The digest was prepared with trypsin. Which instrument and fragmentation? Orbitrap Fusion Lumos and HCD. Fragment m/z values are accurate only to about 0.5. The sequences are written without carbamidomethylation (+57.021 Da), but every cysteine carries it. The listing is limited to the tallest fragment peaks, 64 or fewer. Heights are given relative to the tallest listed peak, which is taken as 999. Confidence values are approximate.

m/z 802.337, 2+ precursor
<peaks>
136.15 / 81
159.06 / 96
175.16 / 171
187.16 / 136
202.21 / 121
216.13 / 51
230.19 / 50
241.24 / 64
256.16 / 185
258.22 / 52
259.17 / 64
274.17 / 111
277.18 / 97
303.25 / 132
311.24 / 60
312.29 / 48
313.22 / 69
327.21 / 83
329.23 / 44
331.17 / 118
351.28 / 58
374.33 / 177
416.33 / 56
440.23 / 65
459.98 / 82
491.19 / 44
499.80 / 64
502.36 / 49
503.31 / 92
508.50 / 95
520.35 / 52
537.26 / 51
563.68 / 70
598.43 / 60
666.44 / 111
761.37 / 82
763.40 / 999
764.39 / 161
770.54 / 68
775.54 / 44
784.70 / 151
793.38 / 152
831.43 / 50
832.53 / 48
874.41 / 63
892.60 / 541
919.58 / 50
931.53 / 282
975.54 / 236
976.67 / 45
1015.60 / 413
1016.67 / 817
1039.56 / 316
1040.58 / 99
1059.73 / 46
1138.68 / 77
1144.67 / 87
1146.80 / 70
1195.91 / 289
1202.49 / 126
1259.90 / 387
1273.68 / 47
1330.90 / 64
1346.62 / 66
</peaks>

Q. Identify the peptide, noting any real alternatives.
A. GESAGYM(ox)EPYEAQR (0.99)

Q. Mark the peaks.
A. 763.40 = y6+; 892.60 = y7+; 1039.56 = y8+; 256.16 = b3-H2O+; 374.33 = y3+; 175.16 = y1+; 764.39 = y6+ isotope; 793.38 = precursor-H2O++; 187.16 = b2+; 303.25 = y2+; 1202.49 = y9+ or a11+; 274.17 = b3+; 666.44 = y5+; 1040.58 = y8+ isotope; 159.06 = a2+; 503.31 = y4+; 327.21 = b4-H2O+; 136.15 = immonium Y; 874.41 = y7-H2O+; 520.35 = y8++; 537.26 = a6+

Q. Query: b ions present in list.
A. b2 and b3.